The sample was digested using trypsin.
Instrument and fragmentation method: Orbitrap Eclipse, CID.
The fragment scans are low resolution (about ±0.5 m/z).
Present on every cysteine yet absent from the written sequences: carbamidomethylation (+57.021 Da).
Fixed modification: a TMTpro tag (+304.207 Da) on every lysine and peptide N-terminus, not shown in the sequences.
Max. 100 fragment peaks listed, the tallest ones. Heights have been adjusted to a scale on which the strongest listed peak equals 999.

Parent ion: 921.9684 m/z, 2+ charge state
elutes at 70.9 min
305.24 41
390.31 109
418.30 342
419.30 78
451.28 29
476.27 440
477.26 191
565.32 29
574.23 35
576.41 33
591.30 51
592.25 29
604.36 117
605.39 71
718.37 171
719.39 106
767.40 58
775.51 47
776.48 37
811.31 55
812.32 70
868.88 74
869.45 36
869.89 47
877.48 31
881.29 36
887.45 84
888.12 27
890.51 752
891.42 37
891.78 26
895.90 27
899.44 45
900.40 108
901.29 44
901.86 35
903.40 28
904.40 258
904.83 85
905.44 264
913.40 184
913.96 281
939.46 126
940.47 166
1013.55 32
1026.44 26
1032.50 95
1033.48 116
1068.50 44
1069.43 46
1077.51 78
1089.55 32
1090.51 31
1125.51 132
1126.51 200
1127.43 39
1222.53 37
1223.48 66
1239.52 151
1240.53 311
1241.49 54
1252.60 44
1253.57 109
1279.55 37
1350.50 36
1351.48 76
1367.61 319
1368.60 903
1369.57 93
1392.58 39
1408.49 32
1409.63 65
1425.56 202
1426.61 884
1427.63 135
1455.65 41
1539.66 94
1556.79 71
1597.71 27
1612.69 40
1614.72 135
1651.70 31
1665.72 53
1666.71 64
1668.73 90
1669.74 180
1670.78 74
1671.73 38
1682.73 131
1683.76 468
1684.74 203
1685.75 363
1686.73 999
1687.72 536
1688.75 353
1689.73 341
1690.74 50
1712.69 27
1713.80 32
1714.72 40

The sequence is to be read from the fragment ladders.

The neutral mass calculated from the precursor m/z 921.9684 and charge 2+ is 1841.922 Da.

y series, reading in from the C-terminus, initial value water plus a proton (19.018):
y? 476.27: +457.25 = unidentified residues
y? 591.30: +115.03 = D
y? 811.31: +220.01 = a gap, perhaps G + Y
y? 939.46: +128.15 = Q
y? 1068.50: +129.04 = E
y? 1125.51: +57.01 = G
y? 1239.52: +114.01 = N
y? 1425.56: +186.04 = W
What remains between the final y ion and the whole peptide (MH+)? 417.37 = L/I with the terminal +304.21

For the b series, read from the N-terminus and start from a proton (1.007):
b1 418.30: +417.29 = L/I with the terminal +304.21
b2 604.36: +186.06 = W
b3 718.37: +114.01 = N
b4 775.51: +57.14 = G
b5 904.40: +128.89 = E
b6 1032.50: +128.10 = Q
b7 1089.55: +57.05 = G
b8 1252.60: +163.05 = Y
b9 1367.61: +115.01 = D
b? 1668.73: +301.12 = a gap, perhaps D + W
Remainder from the last b ion to MH+ minus water: 156.19 = R

These singly charged ions give only part of the sequence: LWNGEQGYD<gap 301.12>R. Leu and Ile weigh the same, so both are written L.

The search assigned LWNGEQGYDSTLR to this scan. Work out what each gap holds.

STL accounts for the 301.12 gap (calc. 301.164).
The whole peptide comes to 1841.923 Da, against 1841.922 measured.

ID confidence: 0.99
Identified fragments: 390.31 (a1); 418.30 (b1); 419.30 (b1 13C); 476.27 (y4); 477.26 (y4 13C); 574.23 (y5-NH3); 576.41 (a2); 591.30 (y5); 604.36 (b2); 718.37 (b3); 775.51 (b4); 811.31 (y7); 887.45 (b5-NH3); 904.40 (b5); 939.46 (y8); 1032.50 (b6); 1068.50 (y9); 1089.55 (b7); 1125.51 (y10); 1222.53 (y11-NH3); 1239.52 (y11); 1252.60 (b8); 1350.50 (b9-NH3); 1367.61 (b9); 1408.49 (y12-NH3); 1425.56 (y12); 1651.70 (b12-NH3); 1668.73 (b12)